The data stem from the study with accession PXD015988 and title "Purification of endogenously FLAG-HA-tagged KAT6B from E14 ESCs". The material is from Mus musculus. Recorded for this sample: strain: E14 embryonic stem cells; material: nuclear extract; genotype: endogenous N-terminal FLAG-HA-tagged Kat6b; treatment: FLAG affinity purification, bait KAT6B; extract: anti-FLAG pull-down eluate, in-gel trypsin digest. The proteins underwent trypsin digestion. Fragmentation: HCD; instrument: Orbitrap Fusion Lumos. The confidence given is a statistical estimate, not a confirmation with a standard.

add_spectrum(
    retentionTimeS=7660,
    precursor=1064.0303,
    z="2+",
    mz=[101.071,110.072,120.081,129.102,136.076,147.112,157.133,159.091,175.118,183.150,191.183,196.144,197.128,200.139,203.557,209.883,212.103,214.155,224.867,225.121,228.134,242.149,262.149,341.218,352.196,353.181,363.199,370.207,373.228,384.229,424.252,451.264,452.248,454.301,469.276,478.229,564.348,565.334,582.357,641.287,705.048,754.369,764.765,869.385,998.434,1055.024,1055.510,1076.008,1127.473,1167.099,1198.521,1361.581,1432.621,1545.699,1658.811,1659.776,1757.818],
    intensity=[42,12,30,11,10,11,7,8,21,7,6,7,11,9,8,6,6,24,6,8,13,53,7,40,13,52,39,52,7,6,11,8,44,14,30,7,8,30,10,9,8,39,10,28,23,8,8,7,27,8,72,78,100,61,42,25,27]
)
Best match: QLQVLLAYAEEDIYDTSR, probability 99%
Elemental formula: C94H147N23O33 | Monoisotopic mass: 2126.0532 Da | Mass error: -3.3 ppm | Intensity explained: 81% | Cleavages seen: 16 of 17 | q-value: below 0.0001 | Protein: Small subunit processome component 20 homolog (Utp20, Q5XG71)
Explained peaks: y1 +R 175.118 | y2 +S 262.149 | y3 +T 363.199 | y4 +D 478.229 | y5 +Y 641.287 | y6 +I 754.369 | y7 +D 869.385 | y8 +E 998.434 | y9 +E 1127.473 | y10 +A 1198.521 | y11 +Y 1361.581 | y12 +A 1432.621 | y13 +L 1545.699 | y14 +L 1658.811 | b2 +QL 242.149 | b3 +Q 370.207 | b4 +V 469.276 | b5 +L 582.357 | b2-NH3 225.121 | b3-H2O 352.196 | b3-NH3 353.181 | b4-H2O 451.264 | b4-NH3 452.248 | b5-H2O 564.348 | b5-NH3 565.334 | a1 101.071 | a2 214.155 | precursor-H2O++ 1055.024 | precursor-NH3++ 1055.510 | internal QV-CO 200.139 | internal QV 228.134 | internal LQV 341.218 | internal LQVL 454.301 | immonium Y 136.076